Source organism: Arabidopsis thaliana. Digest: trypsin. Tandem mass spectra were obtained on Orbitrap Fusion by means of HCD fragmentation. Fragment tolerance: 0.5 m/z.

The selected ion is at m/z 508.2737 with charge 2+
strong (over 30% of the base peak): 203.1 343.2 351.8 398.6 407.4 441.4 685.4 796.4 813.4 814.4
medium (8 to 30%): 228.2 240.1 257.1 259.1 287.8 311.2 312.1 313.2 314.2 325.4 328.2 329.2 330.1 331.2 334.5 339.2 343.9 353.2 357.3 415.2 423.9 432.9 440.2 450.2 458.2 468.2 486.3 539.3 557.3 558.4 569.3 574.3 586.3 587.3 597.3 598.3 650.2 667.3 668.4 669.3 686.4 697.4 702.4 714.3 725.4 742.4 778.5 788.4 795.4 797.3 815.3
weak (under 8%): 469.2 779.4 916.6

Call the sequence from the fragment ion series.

The precursor, m/z 508.2737 with charge state 2+, has neutral mass 1014.533 Da.

With water plus a proton (19.018) as the starting point, the y ladder from the C-terminus reads:
y2 203.1: +184.1 = a mass that would fit A + L/I, or P + S
y3 331.2: +128.1 = K/Q
y? 788.4: +457.2 = unidentified residues
y? 916.6: +128.2 = K/Q
Step from the last y ion to MH+: 98.9 = V

Reading from the N-terminal end, the b series starts at a proton (1.007):
b2 228.2: +227.2 = a mass that would fit A + R, or K/Q + V, or L/I + N
b3 357.3: +129.1 = E
b4 486.3: +129.0 = E
b5 557.3: +71.0 = A
b6 685.4: +128.1 = K/Q
b7 813.4: +128.0 = K/Q
Last b -> MH+ - H2O (whole peptide): 184.1 = a mass that would fit A + L/I, or P + S

These steps get as far as V(K/Q)EEA(K/Q)(K/Q)<184.1>, leaving the gaps open.

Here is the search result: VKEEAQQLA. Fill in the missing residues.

184.1 = LA (calculated 184.121)
Whole peptide: calculated 1014.535 Da, measured 1014.533.

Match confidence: 0.99
Ion assignments: y2 203.1, y3 331.2, y7 788.4, y8 916.6, b2 228.2, b3 357.3, b4 486.3, b5 557.3, b6 685.4, b6(2+) 343.2, b7 813.4, b7(2+) 407.4, y3-H2O 313.2, b3-H2O 339.2, b4-H2O 468.2, b5-H2O 539.3, b6-H2O 667.3, b6-NH3 668.4, b7-H2O 795.4, b7-NH3 796.4, a3 329.2, b5 iso1 558.4, b6-NH3 iso1 669.3, b6 iso1 686.4, b7-NH3 iso1 797.3, b7 iso1 814.4